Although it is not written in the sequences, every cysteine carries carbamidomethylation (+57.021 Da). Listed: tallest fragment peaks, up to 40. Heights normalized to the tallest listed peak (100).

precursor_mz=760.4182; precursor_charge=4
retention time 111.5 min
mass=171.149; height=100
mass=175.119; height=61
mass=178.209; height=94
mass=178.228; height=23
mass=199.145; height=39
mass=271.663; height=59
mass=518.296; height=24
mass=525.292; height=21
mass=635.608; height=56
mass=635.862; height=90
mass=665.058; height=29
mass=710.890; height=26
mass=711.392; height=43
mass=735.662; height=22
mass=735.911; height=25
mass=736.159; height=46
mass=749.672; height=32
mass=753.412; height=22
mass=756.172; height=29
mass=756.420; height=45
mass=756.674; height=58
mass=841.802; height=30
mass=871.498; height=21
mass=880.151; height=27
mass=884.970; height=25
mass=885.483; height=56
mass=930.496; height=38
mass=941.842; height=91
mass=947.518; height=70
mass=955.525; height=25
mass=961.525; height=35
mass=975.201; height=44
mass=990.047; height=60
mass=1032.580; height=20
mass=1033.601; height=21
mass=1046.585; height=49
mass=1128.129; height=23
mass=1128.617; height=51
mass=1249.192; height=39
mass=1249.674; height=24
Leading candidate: VVSVDENFRPRNELIPLIYLENPRR (fairly high, 90%)
Mods: none
Bonds covered: 9 of 24
Neutral mass: 3037.644 Da
Identified fragments: a2 = 171.15, y1 = 175.12, b2 = 199.15, y4^2 = 271.66, y4-NH3 = 525.29, y10^2 = 635.86, y16^3 = 665.06, y23^4 = 710.89, precursor-NH3^4 = 756.17, precursor-NH3^4 iso1 = 756.42, precursor-NH3^4 iso2 = 756.67, b15^2 = 884.97, y21^3 = 885.48, y7-NH3 = 930.50, y7 = 947.52, b24^3 = 955.53, b17^2 = 990.05, b18^2 = 1046.59, b19^2 = 1128.13, b21^2 = 1249.19

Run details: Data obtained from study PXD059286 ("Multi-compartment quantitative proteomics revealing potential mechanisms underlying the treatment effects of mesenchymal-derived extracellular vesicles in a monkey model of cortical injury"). Sample organism: Macaca mulatta. Experimental condition: material: depleted plasma; health: cortical injury of primary motor cortex; time: 14 days after injury (before second infusion). The protease here was trypsin. Peptides were fragmented with HCD and the spectra were recorded on Orbitrap Fusion Lumos.